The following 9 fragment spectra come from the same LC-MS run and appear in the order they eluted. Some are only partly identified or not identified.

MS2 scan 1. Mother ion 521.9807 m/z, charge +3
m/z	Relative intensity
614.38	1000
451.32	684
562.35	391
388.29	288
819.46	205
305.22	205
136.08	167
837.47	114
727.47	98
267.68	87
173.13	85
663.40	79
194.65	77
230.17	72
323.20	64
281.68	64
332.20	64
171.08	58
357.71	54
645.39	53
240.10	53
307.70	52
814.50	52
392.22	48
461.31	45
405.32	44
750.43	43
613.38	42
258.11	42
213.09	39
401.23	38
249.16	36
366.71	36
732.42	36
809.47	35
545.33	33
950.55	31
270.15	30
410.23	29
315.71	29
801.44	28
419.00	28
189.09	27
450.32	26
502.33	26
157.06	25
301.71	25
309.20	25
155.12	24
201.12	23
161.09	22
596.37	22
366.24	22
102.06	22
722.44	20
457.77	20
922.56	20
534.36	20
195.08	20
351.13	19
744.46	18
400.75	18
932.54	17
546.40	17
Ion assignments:
y1 +K[TMTpro] 451.32
y2 +Y 614.38
y2 2+ 307.70
y3 +L 727.47
y4 +S 814.50
b2 +K[TMTpro]E 562.35
b2 2+ 281.68
b3 +T 663.40
b3 2+ 332.20
b4 +S 750.43
b5 +S 837.47
b6 +L 950.55
y2-H2O 596.37
b2-NH3 545.33
b3-H2O 645.39
b3-H2O 2+ 323.20
b4-H2O 732.42
b4-H2O 2+ 366.71
b5-H2O 819.46
b5-H2O 2+ 410.23
b6-H2O 932.54
a1 405.32
a2 534.36
a4 722.44
a5 809.47
a6 922.56
int TS-CO 161.09
int TS-H2O 171.08
int SL-CO 173.13
int TS 189.09
int SL 201.12
immonium E 102.06
immonium Y 136.08
cleaved tag 305.22
Proposed peptide: K[TMTpro]ETSSLYK[TMTpro] (75%); else [TMTpro]-KETSSLYK[TMTpro] (10%); else something unlisted (15%)

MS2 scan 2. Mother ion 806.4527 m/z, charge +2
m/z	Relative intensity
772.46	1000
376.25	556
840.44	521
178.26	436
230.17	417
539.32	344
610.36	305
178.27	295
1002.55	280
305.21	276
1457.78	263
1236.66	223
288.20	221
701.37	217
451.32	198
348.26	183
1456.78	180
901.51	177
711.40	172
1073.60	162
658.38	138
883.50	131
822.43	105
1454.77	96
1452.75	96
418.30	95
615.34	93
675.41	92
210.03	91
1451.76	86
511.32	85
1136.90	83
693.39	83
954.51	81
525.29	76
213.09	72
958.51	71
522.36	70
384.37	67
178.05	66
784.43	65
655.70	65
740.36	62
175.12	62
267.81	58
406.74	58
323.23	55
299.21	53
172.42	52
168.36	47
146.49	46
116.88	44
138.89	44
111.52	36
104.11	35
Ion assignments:
y1 +K[TMTpro] 451.32
y2 +A 522.36
y3 +H[Oxidation] 675.41
y4 +P 772.46
y5 +E 901.51
y6 +T 1002.55
y7 +A 1073.60
y8 +Y 1236.66
b1 +[TMTpro]-A 376.25
b2 +Y 539.32
b3 +A 610.36
b4 +T 711.40
b5 +E 840.44
y3-NH3 658.38
y5-H2O 883.50
b4-H2O 693.39
b5-H2O 822.43
a1 348.26
a2 511.32
cleaved tag 305.21
Proposed peptide: [TMTpro]-AYATEPH[Oxidation]AK[TMTpro] (70%); else something unlisted (30%)

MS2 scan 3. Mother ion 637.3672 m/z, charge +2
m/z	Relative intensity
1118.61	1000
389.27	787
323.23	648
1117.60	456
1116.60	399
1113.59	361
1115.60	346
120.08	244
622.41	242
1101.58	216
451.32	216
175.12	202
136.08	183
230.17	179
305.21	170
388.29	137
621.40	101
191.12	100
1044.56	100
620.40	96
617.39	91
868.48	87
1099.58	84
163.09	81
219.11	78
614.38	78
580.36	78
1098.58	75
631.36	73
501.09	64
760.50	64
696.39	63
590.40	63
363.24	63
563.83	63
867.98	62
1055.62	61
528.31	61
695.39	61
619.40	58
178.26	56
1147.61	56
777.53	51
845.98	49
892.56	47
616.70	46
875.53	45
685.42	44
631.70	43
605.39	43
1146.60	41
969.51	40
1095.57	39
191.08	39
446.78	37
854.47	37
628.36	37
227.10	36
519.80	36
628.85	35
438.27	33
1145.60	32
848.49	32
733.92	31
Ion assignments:
y1 +R 175.12
y4 +GLK[TMTpro] 777.53
y4 2+ 389.27
y5 +D 892.56
y5 2+ 446.78
y6 +Y 1055.62
y6 2+ 528.31
y7 2+ +A 563.83
b2 +FA 219.11
y2-NH3 590.40
y4-NH3 760.50
y5-NH3 875.53
y5-NH3 2+ 438.27
y6-NH3 2+ 519.80
a2 191.12
parent-H2O 2+ 628.36
parent-NH3 2+ 628.85
immonium F 120.08
immonium Y 136.08
cleaved tag 305.21
Proposed peptide: FAYDGLK[TMTpro]R (98%)
Modifications: a TMTpro tag on K7
Calculated monoisotopic mass: 1272.7151 Da
Bond coverage: 5 of 7
Order not shown by the fragments: G5-K7

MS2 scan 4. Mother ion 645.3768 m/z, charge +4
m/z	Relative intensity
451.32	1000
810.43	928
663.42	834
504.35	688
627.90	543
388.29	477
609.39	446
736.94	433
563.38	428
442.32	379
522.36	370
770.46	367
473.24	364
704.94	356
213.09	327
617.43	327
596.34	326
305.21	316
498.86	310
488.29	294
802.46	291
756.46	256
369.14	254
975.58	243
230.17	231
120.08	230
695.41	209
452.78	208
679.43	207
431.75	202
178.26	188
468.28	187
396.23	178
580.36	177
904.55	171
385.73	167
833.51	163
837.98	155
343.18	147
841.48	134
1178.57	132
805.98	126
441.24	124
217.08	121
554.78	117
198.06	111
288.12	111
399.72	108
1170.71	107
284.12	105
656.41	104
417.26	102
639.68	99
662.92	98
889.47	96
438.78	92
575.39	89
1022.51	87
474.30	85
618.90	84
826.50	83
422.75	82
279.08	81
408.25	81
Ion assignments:
y1 +K[TMTpro] 451.32
y2 2+ +K[TMTpro] 442.32
y3 2+ +L 498.86
y4 2+ +E 563.38
y5 2+ +E 627.90
y6 2+ +A 663.42
y7 2+ +M[Oxidation] 736.94
y8 2+ +M 802.46
y9 2+ +A 837.98
b2 +K[TMTpro]A 504.35
b3 +I 617.43
b5 +TD 833.51
b5 2+ 417.26
b6 +A 904.55
b6 2+ 452.78
b7 +A 975.58
b7 2+ 488.29
y5-H2O 2+ 618.90
y7-CH4SO 2+ 704.94
y8-CH4SO 2+ 770.46
y9-CH4SO 2+ 805.98
b5-H2O 2+ 408.25
int TD 217.08
int MM[Oxidation] 279.08
int TDA 288.12
cleaved tag 305.21
Proposed peptide: K[TMTpro]AITDAAMM[Oxidation]AEELK[TMTpro]K[TMTpro] (95%)
Modifications: a TMTpro tag on K1, oxidation on M9, a TMTpro tag on K14 and a TMTpro tag on K15
Calculated monoisotopic mass: 2577.4692 Da
Bond coverage: 12 of 14
Order not shown by the fragments: K1-A2, T4-D5

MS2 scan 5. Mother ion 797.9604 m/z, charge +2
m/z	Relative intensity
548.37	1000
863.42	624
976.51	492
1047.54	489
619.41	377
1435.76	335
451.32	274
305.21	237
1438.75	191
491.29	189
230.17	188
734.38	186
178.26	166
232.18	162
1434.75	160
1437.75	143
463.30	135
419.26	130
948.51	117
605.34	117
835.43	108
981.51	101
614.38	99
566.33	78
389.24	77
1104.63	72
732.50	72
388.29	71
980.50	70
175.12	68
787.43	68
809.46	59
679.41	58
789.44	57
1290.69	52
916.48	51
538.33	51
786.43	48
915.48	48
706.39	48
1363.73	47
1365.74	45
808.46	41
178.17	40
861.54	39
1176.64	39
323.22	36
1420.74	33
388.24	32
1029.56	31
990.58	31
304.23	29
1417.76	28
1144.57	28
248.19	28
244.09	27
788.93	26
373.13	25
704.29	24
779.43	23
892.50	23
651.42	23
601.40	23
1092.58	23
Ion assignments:
y1 +K[TMTpro] 451.32
y2 +P 548.37
y3 +A 619.41
y4 +I 732.50
y5 +E 861.54
y6 +E 990.58
y7 +N 1104.63
b1 +[TMTpro]-W 491.29
b2 +N 605.34
b3 +E 734.38
b4 +E 863.42
b5 +I 976.51
b6 +A 1047.54
y3-H2O 601.40
a1 463.30
a3 706.39
a4 835.43
a5 948.51
parent-NH3 2+ 789.44
int NE 244.09
int NEE 373.13
cleaved tag 305.21
Proposed peptide: [TMTpro]-WNEEIAPK[TMTpro] (99%)
Modifications: a TMTpro tag on the N-terminus and a TMTpro tag on K8
Calculated monoisotopic mass: 1593.9012 Da
Bond coverage: 7 of 7
Termini: one end was not made by the enzyme
Order not shown by the fragments: none

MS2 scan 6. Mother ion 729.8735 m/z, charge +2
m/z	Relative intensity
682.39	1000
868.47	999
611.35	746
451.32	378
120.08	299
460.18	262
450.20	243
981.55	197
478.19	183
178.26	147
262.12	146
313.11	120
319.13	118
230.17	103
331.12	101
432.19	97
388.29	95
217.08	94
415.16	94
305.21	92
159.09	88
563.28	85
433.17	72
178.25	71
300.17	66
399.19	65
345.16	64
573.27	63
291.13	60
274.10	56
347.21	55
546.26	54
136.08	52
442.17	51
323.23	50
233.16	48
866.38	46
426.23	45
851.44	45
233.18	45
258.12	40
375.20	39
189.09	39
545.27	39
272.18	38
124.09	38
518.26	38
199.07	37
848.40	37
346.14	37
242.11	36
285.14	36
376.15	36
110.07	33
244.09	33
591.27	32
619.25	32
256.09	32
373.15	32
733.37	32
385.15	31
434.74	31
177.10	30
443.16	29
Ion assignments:
y1 +K[TMTpro] 451.32
y2 +C[Carbamidomethyl] 611.35
y3 +A 682.39
y4 +W 868.47
y5 +I 981.55
b2 +SE 217.08
b3 +G 274.10
b4 +G 331.12
b5 +F 478.19
b6 +I 591.27
b8 +WA 848.40
y4-NH3 851.44
b2-H2O 199.07
b3-H2O 256.09
b4-H2O 313.11
b5-H2O 460.18
b6-H2O 573.27
a2 189.09
a5 450.20
a6 563.28
int EGG 244.09
int WA 258.12
int GGF 262.12
int IW-CO 272.18
int IW 300.17
int GGFI 375.20
immonium F 120.08
immonium W 159.09
cleaved tag 305.21
Proposed peptide: SEGGFIWAC[Carbamidomethyl]K[TMTpro] (99%)
Modifications: carbamidomethylation on C9 and a TMTpro tag on K10
Calculated monoisotopic mass: 1457.7298 Da
Bond coverage: 8 of 9
Order not shown by the fragments: S1-E2

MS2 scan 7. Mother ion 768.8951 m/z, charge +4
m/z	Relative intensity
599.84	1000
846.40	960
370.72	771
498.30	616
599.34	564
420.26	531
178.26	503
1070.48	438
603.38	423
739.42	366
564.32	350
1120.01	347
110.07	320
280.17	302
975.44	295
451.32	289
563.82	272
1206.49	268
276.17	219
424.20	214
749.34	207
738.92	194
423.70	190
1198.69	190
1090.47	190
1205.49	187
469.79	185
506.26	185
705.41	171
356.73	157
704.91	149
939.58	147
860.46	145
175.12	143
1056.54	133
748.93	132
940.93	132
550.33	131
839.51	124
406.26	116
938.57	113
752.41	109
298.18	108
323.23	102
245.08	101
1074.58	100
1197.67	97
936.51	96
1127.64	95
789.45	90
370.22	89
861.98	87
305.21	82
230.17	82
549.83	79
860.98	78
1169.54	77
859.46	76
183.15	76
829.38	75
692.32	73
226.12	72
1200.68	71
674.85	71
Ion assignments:
y1 +R 175.12
y2 +T 276.17
y4 +TE 506.26
y6 +GE 692.32
y7 +G 749.34
y8 +P 846.40
y8 2+ 423.70
y9 +E 975.44
y10 +D 1090.47
y11 +D 1205.49
b3 +[TMTpro]-LGQ 603.38
b4 2+ +H 370.72
b5 +V 839.51
b5 2+ 420.26
b6 +V 938.57
b6 2+ 469.79
b7 2+ +G 498.30
b8 2+ +M 563.82
b9 +A 1197.67
b9 2+ 599.34
y8-NH3 829.38
int DE 245.08
int AP[Oxidation]L 298.18
immonium H 110.07
cleaved tag 305.21
y8 2+ isotope 424.20
b8 2+ isotope 564.32
b9 2+ isotope 599.84
b6 isotope 939.58
y11 isotope 1206.49
Proposed peptide: [TMTpro]-LGQHVVGMAP[Oxidation]LSVGSLDDEPGGETETR at M+1 (90%)
Modifications: a TMTpro tag on the N-terminus and oxidation on P10
Calculated monoisotopic mass: 3070.5202 Da
Bond coverage: 16 of 26
Order not shown by the fragments: L1-Q3, P10-L16, G22-E23, T24-E25

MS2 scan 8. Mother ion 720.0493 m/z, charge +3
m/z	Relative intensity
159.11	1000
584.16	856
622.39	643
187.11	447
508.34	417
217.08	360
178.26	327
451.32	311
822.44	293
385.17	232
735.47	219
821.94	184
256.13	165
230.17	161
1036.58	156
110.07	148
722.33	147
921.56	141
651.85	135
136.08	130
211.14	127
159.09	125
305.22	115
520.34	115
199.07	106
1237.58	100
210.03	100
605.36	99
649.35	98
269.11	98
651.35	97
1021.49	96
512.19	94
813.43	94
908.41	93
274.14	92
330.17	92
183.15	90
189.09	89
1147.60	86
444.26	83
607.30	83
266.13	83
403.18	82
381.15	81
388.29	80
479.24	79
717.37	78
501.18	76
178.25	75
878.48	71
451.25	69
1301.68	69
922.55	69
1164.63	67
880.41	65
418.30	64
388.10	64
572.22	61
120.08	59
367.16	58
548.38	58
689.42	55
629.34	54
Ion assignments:
y1 +K[TMTpro] 451.32
y2 +G 508.34
y3 +N 622.39
y4 +L 735.47
y5 +W 921.56
y6 +D 1036.58
y7 +Q 1164.63
y8 +H 1301.68
y8 2+ 651.35
y11 2+ +PIM 821.94
y12 2+ +L 878.48
b2 +SV 187.11
b3 +S 274.14
b4 +E 403.18
b11 1237.58
y3-NH3 605.36
y7-NH3 1147.60
y11-NH3 2+ 813.43
b3-H2O 256.13
b4-H2O 385.17
a2 159.11
int LP-CO 183.15
int SE-CO 189.09
int SE-H2O 199.07
int LP 211.14
int SE 217.08
int HQ 266.13
int MH 269.11
int SEL 330.17
int HQD 381.15
int PIMH 479.24
int MHQD 512.19
int PIMHQ 607.30
int PIMHQD 722.33
immonium H 110.07
immonium W 159.09
cleaved tag 305.22
y8 2+ isotope 651.85
y11 2+ isotope 822.44
Proposed peptide: SVSELPIMHQDWLNGK[TMTpro] (99%)
Modifications: a TMTpro tag on K16
Calculated monoisotopic mass: 2157.1213 Da
Bond coverage: 12 of 15
Order not shown by the fragments: S1-V2, P6-M8

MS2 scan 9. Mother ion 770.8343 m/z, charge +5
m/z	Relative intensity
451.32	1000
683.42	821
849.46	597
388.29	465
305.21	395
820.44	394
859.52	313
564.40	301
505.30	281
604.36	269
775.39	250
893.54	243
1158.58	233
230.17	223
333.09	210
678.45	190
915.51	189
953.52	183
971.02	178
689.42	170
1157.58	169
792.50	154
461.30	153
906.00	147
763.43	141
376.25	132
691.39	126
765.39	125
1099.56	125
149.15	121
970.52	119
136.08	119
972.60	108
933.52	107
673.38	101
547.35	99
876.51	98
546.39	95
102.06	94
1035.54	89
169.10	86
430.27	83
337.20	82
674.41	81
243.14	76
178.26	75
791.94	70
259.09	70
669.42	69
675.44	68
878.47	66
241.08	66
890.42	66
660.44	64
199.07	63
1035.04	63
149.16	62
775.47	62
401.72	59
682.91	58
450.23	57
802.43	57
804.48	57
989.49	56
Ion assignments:
y1 +K[TMTpro] 451.32
y2 +L 564.40
y3 +N 678.45
y5 +TN 893.54
b1 +[TMTpro]-A 376.25
b2 +E 505.30
b3 +V 604.36
b4 +S 691.39
b5 +E 820.44
b6 +L 933.52
b7 2+ +K[TMTpro] 683.42
b8 2+ +C[Carbamidomethyl] 763.43
b9 2+ +G 791.94
b10 2+ +D 849.46
b11 2+ +L 906.00
b12 2+ +E 970.52
b13 2+ +E 1035.04
b14 2+ +E 1099.56
y2-H2O 546.39
y3-H2O 660.44
y4-NH3 775.47
y5-NH3 876.51
b4-H2O 673.38
b5-H2O 802.43
b6-H2O 915.51
b7-H2O 2+ 674.41
int EE-H2O 241.08
int EL 243.14
int EE 259.09
int C[Carbamidomethyl]GD 333.09
int K[TMTpro]N 547.35
int ELK[TMTpro] 675.44
int K[TMTpro]C[Carbamidomethyl]GD 765.39
int EELK[TMTpro] 804.48
immonium E 102.06
cleaved tag 305.21
b12 2+ isotope 971.02
b13 2+ isotope 1035.54
Proposed peptide: [TMTpro]-AEVSELK[TMTpro]C[Carbamidomethyl]GDLEEELK[TMTpro]NVTNNLK[TMTpro] at M+1 (65%); else [TMTpro]-AEVSELK[TMTpro]C[Carbamidomethyl]GDLEEELK[TMTpro]N[Deamidated]VTNNLK[TMTpro] (20%)

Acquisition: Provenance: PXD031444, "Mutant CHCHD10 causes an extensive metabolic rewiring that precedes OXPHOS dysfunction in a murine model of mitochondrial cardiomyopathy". The origin of the sample is Mus musculus. Experimental condition: material: heart. enzyme=trypsin. Instrument: Orbitrap Fusion Lumos; fragmentation: HCD.